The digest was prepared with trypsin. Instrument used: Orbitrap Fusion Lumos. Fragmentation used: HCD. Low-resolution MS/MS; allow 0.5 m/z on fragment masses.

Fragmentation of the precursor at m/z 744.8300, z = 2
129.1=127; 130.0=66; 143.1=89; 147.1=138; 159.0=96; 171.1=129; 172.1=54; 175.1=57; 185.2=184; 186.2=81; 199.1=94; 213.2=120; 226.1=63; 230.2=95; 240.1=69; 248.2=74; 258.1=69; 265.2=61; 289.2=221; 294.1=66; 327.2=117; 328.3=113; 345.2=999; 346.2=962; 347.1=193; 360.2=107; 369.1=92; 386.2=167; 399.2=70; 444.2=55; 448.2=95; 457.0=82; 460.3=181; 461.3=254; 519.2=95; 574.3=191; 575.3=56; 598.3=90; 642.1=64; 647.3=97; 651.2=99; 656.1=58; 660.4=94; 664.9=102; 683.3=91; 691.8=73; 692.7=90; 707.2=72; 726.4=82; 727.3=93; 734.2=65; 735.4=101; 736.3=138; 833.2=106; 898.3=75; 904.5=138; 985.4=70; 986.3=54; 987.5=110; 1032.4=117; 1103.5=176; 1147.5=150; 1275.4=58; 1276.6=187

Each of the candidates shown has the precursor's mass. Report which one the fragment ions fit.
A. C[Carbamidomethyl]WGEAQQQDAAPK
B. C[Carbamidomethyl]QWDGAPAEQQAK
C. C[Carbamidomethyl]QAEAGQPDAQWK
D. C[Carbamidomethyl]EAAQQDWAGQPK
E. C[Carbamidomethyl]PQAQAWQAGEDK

Option E. Matching b and y ions: 5 for A, 6 for B, 6 for C, 2 for D and 13 for E.

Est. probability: 99%
Ion assignments:
m/z 1103.5: y10+
m/z 386.2: b3+
m/z 147.1: y1+
m/z 904.5: y8+
m/z 129.1: y1-H2O+
m/z 1032.4: y9+
m/z 664.9: y12++
m/z 647.3: y6+
m/z 159.0: imm. W
m/z 230.2: a2+
m/z 519.2: y5+
m/z 448.2: y4+
m/z 369.1: b3-NH3+
m/z 457.0: b4+
m/z 258.1: b2+
m/z 240.1: b2-H2O+